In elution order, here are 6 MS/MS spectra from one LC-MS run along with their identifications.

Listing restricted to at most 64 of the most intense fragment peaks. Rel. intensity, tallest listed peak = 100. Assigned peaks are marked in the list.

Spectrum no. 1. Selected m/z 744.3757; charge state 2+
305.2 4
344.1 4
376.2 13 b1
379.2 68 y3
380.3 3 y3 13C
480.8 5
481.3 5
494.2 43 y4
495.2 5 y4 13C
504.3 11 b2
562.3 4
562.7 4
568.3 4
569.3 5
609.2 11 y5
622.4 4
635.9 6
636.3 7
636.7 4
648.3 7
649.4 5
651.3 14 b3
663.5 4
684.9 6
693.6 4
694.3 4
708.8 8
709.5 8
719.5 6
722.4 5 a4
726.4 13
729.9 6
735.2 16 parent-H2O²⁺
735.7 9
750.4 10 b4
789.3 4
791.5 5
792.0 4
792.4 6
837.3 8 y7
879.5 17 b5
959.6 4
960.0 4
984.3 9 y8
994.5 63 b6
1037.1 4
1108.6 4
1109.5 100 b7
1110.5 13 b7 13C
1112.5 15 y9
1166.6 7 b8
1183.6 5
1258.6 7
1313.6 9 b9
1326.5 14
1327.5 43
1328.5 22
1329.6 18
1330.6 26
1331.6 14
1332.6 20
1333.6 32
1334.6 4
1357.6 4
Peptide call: (tmtpro)-AQFVEDDGFR
Est. probability: 0.99

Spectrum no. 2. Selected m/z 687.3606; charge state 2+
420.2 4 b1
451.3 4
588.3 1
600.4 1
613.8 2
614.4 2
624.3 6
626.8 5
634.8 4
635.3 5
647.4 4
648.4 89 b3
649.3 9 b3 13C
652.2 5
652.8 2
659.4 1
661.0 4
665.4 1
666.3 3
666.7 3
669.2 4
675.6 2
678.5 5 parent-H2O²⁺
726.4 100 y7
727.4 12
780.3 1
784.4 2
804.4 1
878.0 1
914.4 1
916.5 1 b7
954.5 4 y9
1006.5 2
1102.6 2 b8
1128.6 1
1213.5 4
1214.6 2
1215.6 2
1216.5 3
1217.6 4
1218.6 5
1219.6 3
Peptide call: (tmtpro)-DLDPGGGWPR
Est. probability: 0.90

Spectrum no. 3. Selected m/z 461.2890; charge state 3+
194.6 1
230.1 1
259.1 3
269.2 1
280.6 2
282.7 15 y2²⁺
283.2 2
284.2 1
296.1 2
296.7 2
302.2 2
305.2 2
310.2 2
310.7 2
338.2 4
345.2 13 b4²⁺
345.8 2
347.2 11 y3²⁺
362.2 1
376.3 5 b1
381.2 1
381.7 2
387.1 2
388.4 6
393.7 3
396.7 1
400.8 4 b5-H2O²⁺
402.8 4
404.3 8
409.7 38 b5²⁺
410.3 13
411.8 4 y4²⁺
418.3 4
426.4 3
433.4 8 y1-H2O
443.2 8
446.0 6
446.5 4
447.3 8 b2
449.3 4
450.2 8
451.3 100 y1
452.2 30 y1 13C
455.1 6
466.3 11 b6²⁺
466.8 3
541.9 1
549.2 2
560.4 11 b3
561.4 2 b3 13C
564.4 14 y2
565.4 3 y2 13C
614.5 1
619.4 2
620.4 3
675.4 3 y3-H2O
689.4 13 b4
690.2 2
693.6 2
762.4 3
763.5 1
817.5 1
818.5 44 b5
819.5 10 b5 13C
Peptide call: (tmtpro)-AALEEIK(tmtpro)
Est. probability: 0.99

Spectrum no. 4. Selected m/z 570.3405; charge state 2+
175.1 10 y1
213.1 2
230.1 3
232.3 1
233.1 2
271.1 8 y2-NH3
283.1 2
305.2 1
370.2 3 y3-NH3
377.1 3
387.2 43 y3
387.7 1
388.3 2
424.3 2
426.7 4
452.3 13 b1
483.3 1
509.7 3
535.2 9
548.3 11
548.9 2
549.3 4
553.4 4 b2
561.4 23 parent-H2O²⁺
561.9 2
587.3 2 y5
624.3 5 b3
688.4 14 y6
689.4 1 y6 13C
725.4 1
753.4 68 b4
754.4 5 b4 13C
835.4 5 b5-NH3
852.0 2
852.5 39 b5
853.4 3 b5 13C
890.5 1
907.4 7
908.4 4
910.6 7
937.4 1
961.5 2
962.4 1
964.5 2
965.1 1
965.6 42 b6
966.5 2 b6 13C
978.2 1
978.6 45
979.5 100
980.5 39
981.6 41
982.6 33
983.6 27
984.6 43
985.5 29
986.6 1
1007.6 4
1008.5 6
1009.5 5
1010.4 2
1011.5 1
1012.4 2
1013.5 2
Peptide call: (tmtpro)-FTAEVLR
Est. probability: 0.99

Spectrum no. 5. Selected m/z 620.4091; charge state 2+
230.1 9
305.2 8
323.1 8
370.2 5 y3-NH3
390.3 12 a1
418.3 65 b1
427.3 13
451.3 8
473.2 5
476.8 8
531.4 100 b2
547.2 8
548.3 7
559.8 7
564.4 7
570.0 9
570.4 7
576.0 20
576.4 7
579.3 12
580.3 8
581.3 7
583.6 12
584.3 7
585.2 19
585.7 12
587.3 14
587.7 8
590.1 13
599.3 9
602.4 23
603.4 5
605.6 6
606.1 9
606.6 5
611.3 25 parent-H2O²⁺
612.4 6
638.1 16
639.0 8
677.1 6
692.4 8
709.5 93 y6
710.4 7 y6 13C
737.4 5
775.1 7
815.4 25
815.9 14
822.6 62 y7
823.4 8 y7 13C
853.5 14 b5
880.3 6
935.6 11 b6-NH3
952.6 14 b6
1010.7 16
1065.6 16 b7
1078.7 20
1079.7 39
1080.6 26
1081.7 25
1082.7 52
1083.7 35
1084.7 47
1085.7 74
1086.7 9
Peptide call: (tmtpro)-LLPPQVLR
Est. probability: 0.99

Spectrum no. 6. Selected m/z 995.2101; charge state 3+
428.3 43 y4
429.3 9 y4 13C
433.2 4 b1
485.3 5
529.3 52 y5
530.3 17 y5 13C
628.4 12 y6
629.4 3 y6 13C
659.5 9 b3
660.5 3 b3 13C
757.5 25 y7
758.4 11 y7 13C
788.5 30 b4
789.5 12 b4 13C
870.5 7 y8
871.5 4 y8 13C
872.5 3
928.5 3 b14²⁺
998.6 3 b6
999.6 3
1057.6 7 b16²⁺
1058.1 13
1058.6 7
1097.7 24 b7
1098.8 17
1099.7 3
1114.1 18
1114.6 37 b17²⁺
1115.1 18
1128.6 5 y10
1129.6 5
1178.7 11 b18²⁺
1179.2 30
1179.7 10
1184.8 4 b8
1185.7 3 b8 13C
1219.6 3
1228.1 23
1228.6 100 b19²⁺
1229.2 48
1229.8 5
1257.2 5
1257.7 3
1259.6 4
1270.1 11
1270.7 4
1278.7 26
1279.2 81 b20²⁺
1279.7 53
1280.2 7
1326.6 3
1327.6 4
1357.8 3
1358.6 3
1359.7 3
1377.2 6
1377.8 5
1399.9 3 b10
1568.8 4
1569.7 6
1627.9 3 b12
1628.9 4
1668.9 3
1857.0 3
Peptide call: (tmtpro)-QLLEPLVSSQDLDLEEIEVTPVGR
Est. probability: 0.99

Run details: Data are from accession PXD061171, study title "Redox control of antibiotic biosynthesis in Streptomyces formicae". Sample species: Streptomyces formicae. Sample conditions: material: whole-cell biomass; medium: SFM agar; time: 5 days growth. Protease for the digest: trypsin. Instrument and fragmentation method: Orbitrap Eclipse, CID. Low-resolution MS/MS; allow 0.5 m/z on fragment masses.